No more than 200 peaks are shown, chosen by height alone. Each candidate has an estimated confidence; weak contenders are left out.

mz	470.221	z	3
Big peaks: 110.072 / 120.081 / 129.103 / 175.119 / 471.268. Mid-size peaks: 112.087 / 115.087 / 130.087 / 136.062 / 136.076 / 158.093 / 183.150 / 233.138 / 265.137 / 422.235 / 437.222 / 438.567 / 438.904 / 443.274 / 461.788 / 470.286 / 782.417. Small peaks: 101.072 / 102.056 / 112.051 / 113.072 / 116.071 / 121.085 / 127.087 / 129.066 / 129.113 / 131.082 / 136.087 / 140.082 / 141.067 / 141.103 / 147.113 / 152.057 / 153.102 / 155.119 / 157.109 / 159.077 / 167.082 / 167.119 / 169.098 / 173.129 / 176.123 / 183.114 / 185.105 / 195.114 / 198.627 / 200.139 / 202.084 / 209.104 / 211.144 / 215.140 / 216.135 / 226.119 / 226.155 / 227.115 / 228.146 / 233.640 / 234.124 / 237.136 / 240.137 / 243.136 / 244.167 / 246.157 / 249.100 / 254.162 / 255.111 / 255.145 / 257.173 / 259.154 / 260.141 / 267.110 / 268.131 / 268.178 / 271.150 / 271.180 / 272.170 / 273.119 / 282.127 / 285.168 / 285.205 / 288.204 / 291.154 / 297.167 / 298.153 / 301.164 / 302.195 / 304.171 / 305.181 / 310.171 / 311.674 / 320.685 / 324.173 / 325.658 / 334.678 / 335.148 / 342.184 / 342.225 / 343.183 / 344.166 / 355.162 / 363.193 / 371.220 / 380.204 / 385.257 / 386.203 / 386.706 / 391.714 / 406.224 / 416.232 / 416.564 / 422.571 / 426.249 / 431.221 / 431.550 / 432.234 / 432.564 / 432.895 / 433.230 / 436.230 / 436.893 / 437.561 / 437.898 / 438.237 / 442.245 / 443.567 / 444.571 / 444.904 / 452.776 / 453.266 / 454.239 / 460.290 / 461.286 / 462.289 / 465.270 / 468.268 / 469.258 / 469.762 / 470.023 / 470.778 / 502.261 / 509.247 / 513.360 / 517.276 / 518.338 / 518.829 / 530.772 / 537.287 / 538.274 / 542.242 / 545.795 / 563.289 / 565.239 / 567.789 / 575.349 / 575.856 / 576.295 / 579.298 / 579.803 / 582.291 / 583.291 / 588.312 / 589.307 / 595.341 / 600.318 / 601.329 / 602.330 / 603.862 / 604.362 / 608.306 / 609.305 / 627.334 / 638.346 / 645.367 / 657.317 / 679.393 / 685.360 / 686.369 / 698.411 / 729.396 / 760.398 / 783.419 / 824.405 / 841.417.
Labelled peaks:
m/z 175.119: y1
m/z 112.087: immonium R-NH3
m/z 782.417: y7
m/z 158.093: y1-NH3
m/z 265.137: b4-H3PO4++
m/z 685.360: y6
m/z 157.109: y1-H2O
m/z 588.312: y5
m/z 273.119: y2-NH3
m/z 386.203: y3-NH3
m/z 391.714: y7++
m/z 517.276: y4
m/z 176.123: y1 13C
m/z 343.183: y6++
m/z 783.419: y7 13C
m/z 334.678: y6-NH3++
m/z 686.369: y6 13C
m/z 129.113: a1
Rank 1: RM[+15.9949]RS[+79.9663]PPANIDR
Estimated confidence: 0.98
Modifications: oxidation on M2 and phosphorylation on S4 | Monoisotopic mass: 1407.6442 Da | Matched intensity: 17% | Bonds covered: 5 of 10 | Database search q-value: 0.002 | From protein: Arsenite resistance protein Ars2 (NCU02800, Q7SEL2) | Residues: 97-107 | Protein's organism: Neurospora crassa | Neutral mass: 1407.641 Da | Stretches of unproven order: R1-S4, N8-D10

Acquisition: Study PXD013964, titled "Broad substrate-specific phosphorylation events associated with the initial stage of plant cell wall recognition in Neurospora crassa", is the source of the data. The sample originates from Neurospora crassa. The study asks how Neurospora crassa changes protein phosphorylation in the first minutes after sensing plant cell wall-related sugars. Sucrose-grown wild-type mycelium was starved briefly, then shifted for 2 min to D-galacturonic acid plus L-rhamnose, D-glucose, D-xylose, cellobiose or glucomannodextrins, or kept for 1 h without carbon, with 4 biological replicates. Global proteome and IMAC-enriched phosphoproteome were measured label-free. Recorded for this sample: strain: FGSC 2489; genotype: wild type; medium: Vogel's salts, pre-grown on 2% sucrose; treatment: D-galacturonic acid + L-rhamnose; dose: 1 mM each; time: 2 minute; extract: IMAC phosphopeptide enrichment. Proteins were cut into peptides with trypsin. Recorded on Q Exactive.